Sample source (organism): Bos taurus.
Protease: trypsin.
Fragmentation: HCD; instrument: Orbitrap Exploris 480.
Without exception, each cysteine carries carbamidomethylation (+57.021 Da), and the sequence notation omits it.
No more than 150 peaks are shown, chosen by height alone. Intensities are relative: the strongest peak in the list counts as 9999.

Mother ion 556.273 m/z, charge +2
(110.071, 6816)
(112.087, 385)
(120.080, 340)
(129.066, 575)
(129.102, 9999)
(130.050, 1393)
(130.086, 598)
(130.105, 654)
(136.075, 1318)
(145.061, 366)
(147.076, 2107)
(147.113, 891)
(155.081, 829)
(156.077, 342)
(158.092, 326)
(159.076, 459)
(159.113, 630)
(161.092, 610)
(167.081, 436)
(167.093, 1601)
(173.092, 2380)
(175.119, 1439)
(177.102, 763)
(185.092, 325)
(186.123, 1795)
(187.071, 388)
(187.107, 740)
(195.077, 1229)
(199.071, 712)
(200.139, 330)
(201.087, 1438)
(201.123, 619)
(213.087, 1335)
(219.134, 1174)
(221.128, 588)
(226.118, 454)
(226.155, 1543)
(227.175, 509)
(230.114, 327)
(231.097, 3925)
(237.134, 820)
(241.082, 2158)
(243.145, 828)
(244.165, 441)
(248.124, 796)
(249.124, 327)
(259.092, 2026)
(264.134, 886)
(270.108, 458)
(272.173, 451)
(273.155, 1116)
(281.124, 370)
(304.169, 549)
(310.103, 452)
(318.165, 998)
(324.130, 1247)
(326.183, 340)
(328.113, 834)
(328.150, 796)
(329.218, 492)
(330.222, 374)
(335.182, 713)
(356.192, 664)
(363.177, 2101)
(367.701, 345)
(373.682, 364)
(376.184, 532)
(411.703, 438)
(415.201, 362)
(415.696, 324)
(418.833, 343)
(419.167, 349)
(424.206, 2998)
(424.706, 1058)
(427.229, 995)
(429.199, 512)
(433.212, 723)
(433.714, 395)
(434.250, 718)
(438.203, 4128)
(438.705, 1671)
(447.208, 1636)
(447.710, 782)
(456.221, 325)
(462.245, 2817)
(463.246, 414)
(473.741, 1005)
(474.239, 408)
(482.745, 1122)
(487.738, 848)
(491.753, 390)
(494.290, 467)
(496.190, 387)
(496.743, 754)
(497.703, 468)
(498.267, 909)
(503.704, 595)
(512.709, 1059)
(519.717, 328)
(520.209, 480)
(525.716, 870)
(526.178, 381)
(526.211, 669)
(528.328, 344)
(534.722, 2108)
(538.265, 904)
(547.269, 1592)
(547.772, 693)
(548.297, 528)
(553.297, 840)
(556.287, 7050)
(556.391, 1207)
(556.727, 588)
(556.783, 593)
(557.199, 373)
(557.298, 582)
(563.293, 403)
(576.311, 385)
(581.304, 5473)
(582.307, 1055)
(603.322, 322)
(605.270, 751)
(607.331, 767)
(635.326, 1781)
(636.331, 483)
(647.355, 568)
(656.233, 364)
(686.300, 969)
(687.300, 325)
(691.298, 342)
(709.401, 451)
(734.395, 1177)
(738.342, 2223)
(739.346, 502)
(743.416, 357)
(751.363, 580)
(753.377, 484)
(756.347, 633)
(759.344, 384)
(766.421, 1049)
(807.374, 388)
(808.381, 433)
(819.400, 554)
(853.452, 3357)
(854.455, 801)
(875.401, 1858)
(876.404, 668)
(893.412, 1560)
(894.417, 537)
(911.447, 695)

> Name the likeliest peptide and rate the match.
EESGKPGAHVT, 99%

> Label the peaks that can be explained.
110.07: imm(H)
581.30: y6
438.20: b9-H2O++
231.10: a2
853.45: y9
462.25: PGAHV internal
738.34: b8-H2O
241.08: b2-H2O
363.18: PGAH internal
259.09: b2
875.40: b9-H2O
438.71: b9-H2O++ isotope
447.21: b9++
547.27: prec-H2O++
893.41: b9
219.13: y2
482.75: y10-H2O++
273.16: SGK internal
582.31: y6 isotope
766.42: y8
427.23: y4
487.74: b10-H2O++
328.11: b3-H2O
854.46: y9 isotope
447.71: b9++ isotope
496.74: b10++
547.77: prec-H2O++ isotope
876.40: b9-H2O isotope
356.19: y3
756.35: b8
201.12: y2-H2O
894.42: b9 isotope
739.35: b8-H2O isotope
226.12: PGA internal
709.40: y7
463.25: PGAHV internal isotope
563.29: y6-H2O
491.75: y10++